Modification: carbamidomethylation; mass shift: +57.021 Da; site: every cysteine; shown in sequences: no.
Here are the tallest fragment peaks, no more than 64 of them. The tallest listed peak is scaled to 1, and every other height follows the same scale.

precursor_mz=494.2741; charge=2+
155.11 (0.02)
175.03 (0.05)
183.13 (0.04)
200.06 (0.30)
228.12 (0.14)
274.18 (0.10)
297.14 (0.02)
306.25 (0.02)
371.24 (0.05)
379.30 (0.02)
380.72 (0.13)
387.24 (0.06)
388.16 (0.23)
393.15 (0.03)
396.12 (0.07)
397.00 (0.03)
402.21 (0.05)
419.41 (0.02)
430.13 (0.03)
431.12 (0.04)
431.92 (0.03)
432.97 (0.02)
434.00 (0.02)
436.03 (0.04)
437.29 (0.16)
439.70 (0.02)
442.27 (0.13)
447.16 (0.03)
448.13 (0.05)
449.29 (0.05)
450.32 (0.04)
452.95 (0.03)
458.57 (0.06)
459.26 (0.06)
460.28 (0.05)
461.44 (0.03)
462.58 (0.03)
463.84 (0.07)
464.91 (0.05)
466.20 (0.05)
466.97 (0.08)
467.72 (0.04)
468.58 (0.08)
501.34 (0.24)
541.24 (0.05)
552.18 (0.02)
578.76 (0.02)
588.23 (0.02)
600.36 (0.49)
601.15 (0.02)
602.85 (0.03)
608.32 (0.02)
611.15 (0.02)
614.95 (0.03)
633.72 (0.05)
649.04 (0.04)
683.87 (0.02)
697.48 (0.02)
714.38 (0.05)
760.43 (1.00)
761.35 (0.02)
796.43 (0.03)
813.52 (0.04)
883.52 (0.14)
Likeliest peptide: NLCVNLVR (prob. 0.50); else NLCVNIVR (prob. 0.50)
These differ only by I and L, which have the same mass.
Neutral mass: 986.534 Da
Peak annotations under the best match: 175.03 (y1+), 200.06 (a2+), 228.12 (b2+), 274.18 (y2+), 380.72 (y6++), 387.24 (y3+), 388.16 (b3+), 437.29 (y7++), 459.26 (a4+), 501.34 (y4+), 600.36 (y5+), 714.38 (b6+), 760.43 (y6+), 761.35 (y6+ iso1), 796.43 (b7-NH3+), 813.52 (b7+)

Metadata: The study covers Mus musculus and Rattus norvegicus. Sample conditions: material: brain membrane fraction; genotype: HA-CBLN1 knock-in; treatment: affinity purification with anti-HA-CBLN1; method: Orbitrap Elite, CID top10. Protease: trypsin. Fragment m/z values are accurate only to about 0.5.